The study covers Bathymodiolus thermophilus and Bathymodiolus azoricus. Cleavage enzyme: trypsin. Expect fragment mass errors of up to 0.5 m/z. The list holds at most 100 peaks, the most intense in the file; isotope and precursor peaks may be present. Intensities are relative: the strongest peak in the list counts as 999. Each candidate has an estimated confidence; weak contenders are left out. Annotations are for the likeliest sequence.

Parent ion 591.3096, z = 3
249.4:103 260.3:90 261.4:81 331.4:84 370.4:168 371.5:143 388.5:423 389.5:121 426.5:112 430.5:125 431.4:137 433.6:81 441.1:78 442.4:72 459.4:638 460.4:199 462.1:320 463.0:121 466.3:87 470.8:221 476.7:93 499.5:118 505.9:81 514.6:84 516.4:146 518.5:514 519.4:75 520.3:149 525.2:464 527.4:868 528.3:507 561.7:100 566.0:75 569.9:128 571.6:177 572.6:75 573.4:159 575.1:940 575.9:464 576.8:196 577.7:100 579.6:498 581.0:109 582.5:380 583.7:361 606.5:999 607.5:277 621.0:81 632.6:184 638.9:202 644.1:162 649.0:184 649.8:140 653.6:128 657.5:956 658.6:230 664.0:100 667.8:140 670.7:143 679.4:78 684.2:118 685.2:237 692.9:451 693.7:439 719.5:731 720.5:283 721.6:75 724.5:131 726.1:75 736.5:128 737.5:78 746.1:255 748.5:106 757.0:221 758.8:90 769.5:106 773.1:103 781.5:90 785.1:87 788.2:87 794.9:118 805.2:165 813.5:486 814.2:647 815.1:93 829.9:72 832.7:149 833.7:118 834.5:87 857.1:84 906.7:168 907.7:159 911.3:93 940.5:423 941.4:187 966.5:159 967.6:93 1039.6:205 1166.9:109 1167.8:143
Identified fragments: 260.3 = y(2) +LK, 388.5 = y(3) +Q, 459.4 = y(4) +A, 606.5 = y(5) +F, 719.5 = y(6) +L, 832.7 = y(7) +L, 525.2 = y(9)^2 +SE, 582.5 = b(5), 724.5 = b(7) +AA, 940.5 = b(9) +SE, 470.8 = b(9)^2, 527.4 = b(10)^2 +L, 657.5 = b(12)^2 +LF, 692.9 = b(13)^2 +A, 757.0 = b(14)^2 +Q, 813.5 = b(15)^2 +L, 442.4 = y(4)-NH3, 518.5 = b(10)-H2O^2, 575.1 = b(11)-H2O^2, 389.5 = y(3) M+1, 460.4 = y(4) M+1, 607.5 = y(5) M+1, 720.5 = y(6) M+1, 941.4 = b(9) M+1
Hits:
* HANMQAASELLFAQLK, probability 99%
Chemical formula: C78H126N22O23S
Mass error: -1.0 ppm
Bond coverage: 9 of 15
Precursor neutral mass: 1770.907 Da